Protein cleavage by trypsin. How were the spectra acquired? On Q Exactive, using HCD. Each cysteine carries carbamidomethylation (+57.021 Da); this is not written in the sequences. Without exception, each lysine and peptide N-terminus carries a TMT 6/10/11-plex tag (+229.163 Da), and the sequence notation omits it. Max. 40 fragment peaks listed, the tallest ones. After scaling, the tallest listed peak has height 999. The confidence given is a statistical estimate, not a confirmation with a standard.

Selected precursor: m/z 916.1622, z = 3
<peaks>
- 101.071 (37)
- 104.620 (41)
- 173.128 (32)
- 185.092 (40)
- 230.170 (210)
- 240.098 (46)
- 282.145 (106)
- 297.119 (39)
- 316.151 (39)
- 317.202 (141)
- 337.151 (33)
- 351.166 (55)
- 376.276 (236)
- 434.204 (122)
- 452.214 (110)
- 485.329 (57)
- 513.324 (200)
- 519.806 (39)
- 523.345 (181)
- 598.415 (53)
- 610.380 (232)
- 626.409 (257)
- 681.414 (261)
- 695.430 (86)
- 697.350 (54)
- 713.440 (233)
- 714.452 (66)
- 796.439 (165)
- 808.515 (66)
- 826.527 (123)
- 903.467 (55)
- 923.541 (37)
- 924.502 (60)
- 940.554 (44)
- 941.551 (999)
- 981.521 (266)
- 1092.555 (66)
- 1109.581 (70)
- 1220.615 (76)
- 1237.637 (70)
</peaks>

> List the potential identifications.
SPVISIDPPSSTVQQGQDASFK
Chance of being right: 99%
Not ruled out: none

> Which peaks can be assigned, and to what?
376.276 = y1 | 523.345 = y2 | 610.380 = y3 | 681.414 = y4 | 796.439 = y5 | 924.502 = y6 | 981.521 = y7 | 1109.581 = y8 | 1237.637 = y9 | 903.467 = y15 2+ | 317.202 = b1 | 513.324 = b3 | 626.409 = b4 | 713.440 = b5 | 826.527 = b6 | 941.551 = b7 | 1092.555 = y8-NH3 | 1220.615 = y9-NH3 | 695.430 = b5-H2O | 808.515 = b6-H2O | 923.541 = b7-H2O | 485.329 = a3 | 598.415 = a4 | 185.092 = internal PS | 282.145 = internal PPS | 316.151 = internal SID | 101.071 = Imm-Q | 230.170 = intact tag

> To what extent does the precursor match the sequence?
The theoretical value, m/z 916.1603, yields a relative error of +2.1 ppm.

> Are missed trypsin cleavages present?
Zero missed sites.

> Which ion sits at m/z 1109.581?
At m/z 1109.581 the ion is y8, which denotes the last 8 residues (QGQDASFK), charge 1+.

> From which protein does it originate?
Basement membrane-specific heparan sulfate proteoglycan core protein (HSPG2, P98160), residues 3021 to 3042.